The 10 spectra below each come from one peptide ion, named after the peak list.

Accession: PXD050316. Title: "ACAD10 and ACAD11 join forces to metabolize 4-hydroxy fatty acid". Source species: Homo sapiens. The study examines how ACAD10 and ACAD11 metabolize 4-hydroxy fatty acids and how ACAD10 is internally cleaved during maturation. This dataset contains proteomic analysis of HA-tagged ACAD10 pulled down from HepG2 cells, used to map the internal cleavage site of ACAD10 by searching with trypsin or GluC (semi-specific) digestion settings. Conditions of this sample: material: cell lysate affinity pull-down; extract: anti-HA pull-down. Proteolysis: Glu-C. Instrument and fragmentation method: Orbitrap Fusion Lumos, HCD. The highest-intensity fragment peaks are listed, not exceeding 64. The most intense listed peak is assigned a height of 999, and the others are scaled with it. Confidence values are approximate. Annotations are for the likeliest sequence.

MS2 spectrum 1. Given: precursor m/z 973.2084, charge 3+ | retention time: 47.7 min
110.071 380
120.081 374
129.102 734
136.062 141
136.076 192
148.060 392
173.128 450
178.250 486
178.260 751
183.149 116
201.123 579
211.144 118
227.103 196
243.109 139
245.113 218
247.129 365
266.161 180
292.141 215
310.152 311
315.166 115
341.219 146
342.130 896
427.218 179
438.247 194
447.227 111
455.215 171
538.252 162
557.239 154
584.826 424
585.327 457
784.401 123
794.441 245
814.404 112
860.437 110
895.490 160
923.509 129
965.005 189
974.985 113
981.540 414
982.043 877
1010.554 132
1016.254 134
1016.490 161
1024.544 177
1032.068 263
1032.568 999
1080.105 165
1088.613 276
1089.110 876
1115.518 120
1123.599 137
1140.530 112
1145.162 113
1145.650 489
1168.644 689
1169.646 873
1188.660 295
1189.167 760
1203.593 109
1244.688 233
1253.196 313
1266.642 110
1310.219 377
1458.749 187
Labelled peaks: y1 148.060 | y10 1168.644 | y10++ 584.826 | y17++ 981.540 | y18++ 1032.068 | y19++ 1088.613 | y20++ 1145.162 | y21++ 1188.660 | b2 201.123 | y11-NH3 1266.642 | y19-NH3++ 1080.105 | a2 173.128 | TVN internal 315.166 | LNL internal 341.219 | y10++ iso1 585.327 | y17++ iso1 982.043 | y10 iso1 1169.646 | y21++ iso1 1189.167
Match: VTVNQSLLTPLNLQIDPAIQRVRAEE (fairly confident)
Formula: C127H217N37O41 | Matched intensity: 37%

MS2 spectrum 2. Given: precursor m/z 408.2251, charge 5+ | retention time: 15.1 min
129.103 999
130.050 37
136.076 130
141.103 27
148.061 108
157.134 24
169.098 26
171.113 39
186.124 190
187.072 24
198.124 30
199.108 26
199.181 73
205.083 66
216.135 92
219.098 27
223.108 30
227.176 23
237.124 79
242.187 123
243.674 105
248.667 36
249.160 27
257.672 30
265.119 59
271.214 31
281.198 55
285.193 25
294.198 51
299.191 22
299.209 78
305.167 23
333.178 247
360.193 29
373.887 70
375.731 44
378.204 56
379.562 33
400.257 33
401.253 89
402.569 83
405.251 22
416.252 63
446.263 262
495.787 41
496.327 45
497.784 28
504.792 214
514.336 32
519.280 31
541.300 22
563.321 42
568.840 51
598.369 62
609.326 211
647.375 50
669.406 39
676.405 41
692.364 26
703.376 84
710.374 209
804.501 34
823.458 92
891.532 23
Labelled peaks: y1 148.061 | y4 519.280 | y5 647.375 | y7++ 416.252 | y8++ 497.784 | y9++ 541.300 | b2 227.176 | y1-H2O 130.050 | a2 199.181 | Y immonium 136.076
Match: LINAAKGSSNSYAIKKKDE (fairly confident)
Formula: C88H149N25O30 | Matched intensity: 11% | Taxon: Homo sapiens

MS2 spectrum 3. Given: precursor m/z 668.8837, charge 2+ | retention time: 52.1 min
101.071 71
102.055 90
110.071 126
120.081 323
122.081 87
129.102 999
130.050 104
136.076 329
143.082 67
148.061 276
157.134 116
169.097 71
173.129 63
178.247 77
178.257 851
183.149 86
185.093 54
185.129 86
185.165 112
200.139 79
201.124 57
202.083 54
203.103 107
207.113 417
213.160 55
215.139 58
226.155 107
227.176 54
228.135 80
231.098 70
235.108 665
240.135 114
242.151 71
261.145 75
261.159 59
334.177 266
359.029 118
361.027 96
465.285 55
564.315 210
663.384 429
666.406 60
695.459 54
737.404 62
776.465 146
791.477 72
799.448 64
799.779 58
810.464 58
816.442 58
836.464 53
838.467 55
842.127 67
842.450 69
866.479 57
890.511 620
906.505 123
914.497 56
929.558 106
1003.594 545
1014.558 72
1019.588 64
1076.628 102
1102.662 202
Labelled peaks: y1 148.061 | y2 261.145 | y4 564.315 | y5 663.384 | y6 776.465 | y7 890.511 | y8 1003.594 | y9 1102.662 | b2 235.108 | b3 334.177 | b8 929.558 | b8++ 465.285 | b9 1076.628 | y1-H2O 130.050 | a2 207.113 | VL-CO internal 185.165 | LN-CO internal 200.139 | VL internal 213.160 | LN internal 228.135 | FL internal 261.159 | E immonium 102.055 | F immonium 120.081 | Y immonium 136.076
Match: AYVLNIVRFLE (confident)
Formula: C64H101N15O16 | Matched intensity: 53% | Taxon: Homo sapiens

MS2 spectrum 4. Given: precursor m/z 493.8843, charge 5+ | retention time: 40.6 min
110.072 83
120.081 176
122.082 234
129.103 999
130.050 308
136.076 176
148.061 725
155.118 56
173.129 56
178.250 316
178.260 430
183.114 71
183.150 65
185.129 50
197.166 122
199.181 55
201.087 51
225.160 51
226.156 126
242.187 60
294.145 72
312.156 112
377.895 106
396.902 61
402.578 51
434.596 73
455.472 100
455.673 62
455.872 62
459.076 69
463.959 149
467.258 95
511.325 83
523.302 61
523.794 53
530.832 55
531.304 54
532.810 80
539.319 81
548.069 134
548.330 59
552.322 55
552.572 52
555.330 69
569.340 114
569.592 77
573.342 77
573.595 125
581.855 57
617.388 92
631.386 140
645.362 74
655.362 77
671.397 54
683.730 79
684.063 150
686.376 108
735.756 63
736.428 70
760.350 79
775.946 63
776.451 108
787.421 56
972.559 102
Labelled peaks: y1 148.061 | y6 686.376 | y7 787.421 | y12++ 645.362 | b2 242.187 | b13++ 775.946 | b19+++ 735.756 | y1-H2O 130.050 | b2-NH3 225.160 | b8-H2O++ 523.302 | b8-NH3++ 523.794 | PKEAI internal 539.319 | F immonium 120.081 | Y immonium 136.076 | b13++ iso1 776.451
Match: KLPRYYKNIGLGFKTPKEAIE (fairly confident)
Formula: C116H185N29O30 | Matched intensity: 28% | Taxon: Homo sapiens

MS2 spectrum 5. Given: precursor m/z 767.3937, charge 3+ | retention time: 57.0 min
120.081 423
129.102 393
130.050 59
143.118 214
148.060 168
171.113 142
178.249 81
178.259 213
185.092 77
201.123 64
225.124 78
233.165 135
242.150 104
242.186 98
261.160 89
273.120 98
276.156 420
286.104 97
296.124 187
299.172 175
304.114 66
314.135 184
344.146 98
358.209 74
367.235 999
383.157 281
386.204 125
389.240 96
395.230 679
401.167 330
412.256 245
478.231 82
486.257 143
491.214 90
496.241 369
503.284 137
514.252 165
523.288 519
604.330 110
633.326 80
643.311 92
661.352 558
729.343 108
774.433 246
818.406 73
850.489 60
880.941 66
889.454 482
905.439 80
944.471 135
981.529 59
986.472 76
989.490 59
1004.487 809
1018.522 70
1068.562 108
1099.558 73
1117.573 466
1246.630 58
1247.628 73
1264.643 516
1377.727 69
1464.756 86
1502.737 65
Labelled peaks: y1 148.060 | y2 276.156 | y3 389.240 | y4 503.284 | y5 604.330 | y6 661.352 | y7 774.433 | y9 1004.487 | y10 1117.573 | y11 1264.643 | y12 1377.727 | y13 1464.756 | b2 225.124 | b4 395.230 | b5 523.288 | y1-H2O 130.050 | y4-NH3 486.257 | y9-H2O 986.472 | y10-H2O 1099.558 | y11-H2O 1246.630 | y16-NH3++ 880.941 | y17-H2O++ 944.471 | b8-H2O 818.406 | b9-H2O 905.439 | b10-H2O 1018.522 | a4 367.235 | LG-CO internal 143.118 | LG internal 171.113 | PS internal 185.092 | SI internal 201.123 | IF-CO internal 233.165 | LQ internal 242.150 | LK internal 242.186 | IF internal 261.160 | GTN internal 273.120 | SES-H2O internal 286.104 | PSE-H2O internal 296.124 | GLQ internal 299.172 | SES internal 304.114 | PSE internal 314.135 | LDD internal 344.146 | LGTN internal 386.204 | PSES internal 401.167 | LGLQ internal 412.256 | FLDD internal 491.214 | PSESI internal 514.252 | F immonium 120.081 | y11-H2O iso1 1247.628
Match: [Gln->pyro-Glu]-QLGLQPSESIFLDDLGTNLKE (confident)
Formula: C102H162N24O36 | Matched intensity: 79% | Taxon: Homo sapiens

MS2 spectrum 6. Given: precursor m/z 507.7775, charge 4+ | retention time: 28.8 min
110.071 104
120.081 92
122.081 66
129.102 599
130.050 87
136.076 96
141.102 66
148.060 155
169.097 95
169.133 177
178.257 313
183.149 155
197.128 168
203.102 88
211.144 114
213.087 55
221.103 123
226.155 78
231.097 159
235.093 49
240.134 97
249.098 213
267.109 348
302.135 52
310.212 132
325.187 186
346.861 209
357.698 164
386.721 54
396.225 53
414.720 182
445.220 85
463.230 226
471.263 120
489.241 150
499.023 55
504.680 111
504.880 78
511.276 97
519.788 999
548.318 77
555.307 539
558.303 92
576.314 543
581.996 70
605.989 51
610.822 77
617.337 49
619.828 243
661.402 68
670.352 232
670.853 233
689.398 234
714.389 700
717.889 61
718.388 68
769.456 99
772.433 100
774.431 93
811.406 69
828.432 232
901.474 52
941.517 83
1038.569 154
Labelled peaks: y1 148.060 | y4 489.241 | y5 617.337 | y6 714.389 | y6++ 357.698 | y7 828.432 | y7++ 414.720 | y8 941.517 | y8++ 471.263 | y9 1038.569 | y9++ 519.788 | y9+++ 346.861 | y10++ 555.307 | y11++ 619.828 | y12++ 670.352 | b2 267.109 | b4 463.230 | b5 576.314 | b6 689.398 | y1-H2O 130.050 | y7-NH3 811.406 | y9-NH3++ 511.276 | y11-H2O++ 610.822 | y13-H2O++ 717.889 | y14-H2O++ 774.431 | b2-H2O 249.098 | b4-H2O 445.220 | b5-H2O 558.303 | b7-H2O 772.433 | b7-H2O++ 386.721 | b8-H2O 901.474 | a5 548.318 | a6 661.402 | AP-CO internal 141.102 | AP internal 169.097 | PV-CO internal 169.133 | PL-CO internal 183.149 | PV internal 197.128 | TE-CO internal 203.102 | PL internal 211.144 | TE-H2O internal 213.087 | PK internal 226.155 | TE internal 231.097 | TEA internal 302.135 | PVL internal 310.212 | PLN internal 325.187 | APLN internal 396.225 | H immonium 110.071 | y12++ iso1 670.853 | y13-H2O++ iso1 718.388
Match: EHPVLLTEAPLNPKANRE (confident)
Formula: C89H146N26O28 | Matched intensity: 82%

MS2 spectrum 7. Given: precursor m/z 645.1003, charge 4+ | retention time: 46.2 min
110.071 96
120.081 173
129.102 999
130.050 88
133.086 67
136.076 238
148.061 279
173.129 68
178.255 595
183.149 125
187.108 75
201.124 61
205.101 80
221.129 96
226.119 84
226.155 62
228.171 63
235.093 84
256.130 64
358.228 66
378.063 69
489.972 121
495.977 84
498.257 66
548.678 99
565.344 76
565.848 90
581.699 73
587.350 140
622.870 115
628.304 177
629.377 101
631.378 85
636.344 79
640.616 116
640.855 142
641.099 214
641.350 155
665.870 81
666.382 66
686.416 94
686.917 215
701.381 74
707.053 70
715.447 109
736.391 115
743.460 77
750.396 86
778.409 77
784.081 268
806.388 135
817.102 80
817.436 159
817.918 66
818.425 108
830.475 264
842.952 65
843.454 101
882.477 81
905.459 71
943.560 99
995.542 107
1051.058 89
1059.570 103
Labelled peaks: y1 148.061 | y5 587.350 | y6 715.447 | y6++ 358.228 | y7 830.475 | y8 943.560 | y17++ 995.542 | y18++ 1059.570 | y19+++ 750.396 | y20+++ 784.081 | y21+++ 817.102 | b2 228.171 | b13++ 736.391 | b14++ 817.918 | y1-H2O 130.050 | y18-NH3++ 1051.058 | Y immonium 136.076 | y21+++ iso1 817.436 | b14++ iso1 818.425
Match: KVTMQNLNDRLASYLDKVRALE (confident)
Formula: C111H189N33O35S | Matched intensity: 30%

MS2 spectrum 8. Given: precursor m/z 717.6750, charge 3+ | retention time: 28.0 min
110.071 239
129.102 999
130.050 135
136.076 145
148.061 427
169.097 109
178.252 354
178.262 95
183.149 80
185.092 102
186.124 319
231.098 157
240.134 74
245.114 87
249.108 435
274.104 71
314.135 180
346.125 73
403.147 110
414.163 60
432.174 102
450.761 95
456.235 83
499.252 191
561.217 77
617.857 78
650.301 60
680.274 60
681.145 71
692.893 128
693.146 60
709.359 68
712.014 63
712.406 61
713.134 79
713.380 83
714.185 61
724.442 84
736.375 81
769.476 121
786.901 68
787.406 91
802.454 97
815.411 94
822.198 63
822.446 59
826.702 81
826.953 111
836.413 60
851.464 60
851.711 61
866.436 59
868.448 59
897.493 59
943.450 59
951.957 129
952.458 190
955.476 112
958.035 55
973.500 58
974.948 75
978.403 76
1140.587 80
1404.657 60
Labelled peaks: y1 148.061 | y2 249.108 | y7 680.274 | b2 186.124 | b5 499.252 | b11 1140.587 | b14++ 736.375 | b15++ 786.901 | b16++ 815.411 | b19++ 951.957 | y1-H2O 130.050 | y2-H2O 231.098 | y3-H2O 346.125 | y4-H2O 403.147 | y6-H2O 561.217 | b2-NH3 169.097 | b19-NH3++ 943.450 | TGD internal 274.104 | PTD internal 314.135 | b15++ iso1 787.406 | b19++ iso1 952.458
Match: GKPTDPSKLESPSFTGTGDTE (fairly confident)
Formula: C91H143N23O37 | Matched intensity: 40% | Taxon: Homo sapiens

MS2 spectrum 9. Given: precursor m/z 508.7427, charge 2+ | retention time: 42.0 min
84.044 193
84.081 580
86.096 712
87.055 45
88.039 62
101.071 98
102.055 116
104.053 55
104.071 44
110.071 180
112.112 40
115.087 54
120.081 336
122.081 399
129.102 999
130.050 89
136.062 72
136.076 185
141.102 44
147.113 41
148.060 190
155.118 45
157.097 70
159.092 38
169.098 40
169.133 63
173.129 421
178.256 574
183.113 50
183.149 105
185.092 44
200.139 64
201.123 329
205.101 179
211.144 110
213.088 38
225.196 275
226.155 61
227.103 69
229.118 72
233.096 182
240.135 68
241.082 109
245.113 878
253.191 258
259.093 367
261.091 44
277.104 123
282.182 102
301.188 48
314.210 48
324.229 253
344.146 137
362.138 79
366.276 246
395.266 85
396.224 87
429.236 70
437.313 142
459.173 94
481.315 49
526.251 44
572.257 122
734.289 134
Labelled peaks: y1 148.060 | y2 245.113 | b2 201.123 | b3 314.210 | b4 429.236 | y1-H2O 130.050 | y2-H2O 227.103 | b2-H2O 183.113 | b5-H2O 526.251 | a2 173.129 | LDD internal 344.146 | DDLD internal 459.173 | E-H2O immonium 84.044 | L/I immonium 86.096 | D immonium 88.039 | E immonium 102.055
Match: TVLDDLDPE (confident)
Formula: C43H69N9O19 | Matched intensity: 32% | Taxon: Homo sapiens

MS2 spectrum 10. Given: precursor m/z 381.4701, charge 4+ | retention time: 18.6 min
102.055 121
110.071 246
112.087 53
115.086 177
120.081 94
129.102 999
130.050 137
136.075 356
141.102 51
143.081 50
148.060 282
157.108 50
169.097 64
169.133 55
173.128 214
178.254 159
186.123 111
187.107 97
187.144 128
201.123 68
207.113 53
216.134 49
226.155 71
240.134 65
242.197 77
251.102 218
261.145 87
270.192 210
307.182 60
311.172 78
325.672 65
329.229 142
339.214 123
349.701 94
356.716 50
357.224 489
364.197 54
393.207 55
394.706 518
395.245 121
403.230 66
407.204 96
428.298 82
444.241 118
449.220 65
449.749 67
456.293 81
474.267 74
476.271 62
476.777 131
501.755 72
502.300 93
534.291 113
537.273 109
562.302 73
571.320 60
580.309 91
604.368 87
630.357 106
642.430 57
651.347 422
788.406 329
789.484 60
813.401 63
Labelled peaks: y1 148.060 | y2 261.145 | y4 476.271 | y5 604.368 | y7 789.484 | y7++ 395.245 | y8++ 476.777 | y9++ 534.291 | b2 270.192 | b3 357.224 | b4 456.293 | b5 571.320 | y1-H2O 130.050 | b3-H2O 339.214 | a2 242.197 | a3 329.229 | a4 428.298 | E immonium 102.055 | R-NH3 immonium 112.087 | Y immonium 136.075
Match: RLSVDYGKKSKLE (confident)
Formula: C67H115N19O21 | Matched intensity: 33%